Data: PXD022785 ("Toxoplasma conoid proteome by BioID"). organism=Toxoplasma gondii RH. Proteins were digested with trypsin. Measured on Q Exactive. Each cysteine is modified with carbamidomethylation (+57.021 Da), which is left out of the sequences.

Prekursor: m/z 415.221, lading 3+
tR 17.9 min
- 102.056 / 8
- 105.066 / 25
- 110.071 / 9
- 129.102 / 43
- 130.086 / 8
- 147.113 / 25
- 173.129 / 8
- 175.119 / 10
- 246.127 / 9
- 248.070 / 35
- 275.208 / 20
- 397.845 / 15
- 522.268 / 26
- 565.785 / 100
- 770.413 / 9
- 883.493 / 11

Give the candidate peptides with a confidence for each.
ISCIQTHEKK
Reliability: very high, 99%

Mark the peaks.
y1	147.11
y2	275.21
y6	770.41
y7	883.49
y8^2	522.27
y9^2	565.79
y1-H2O	129.10
y1-NH3	130.09
a2	173.13
int. SC	248.07
E immonium	102.06
H immonium	110.07

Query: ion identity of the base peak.
m/z: 565.785 | Ion: y9^2 | Description: the last 9 residues (SCIQTHEKK), charge 2+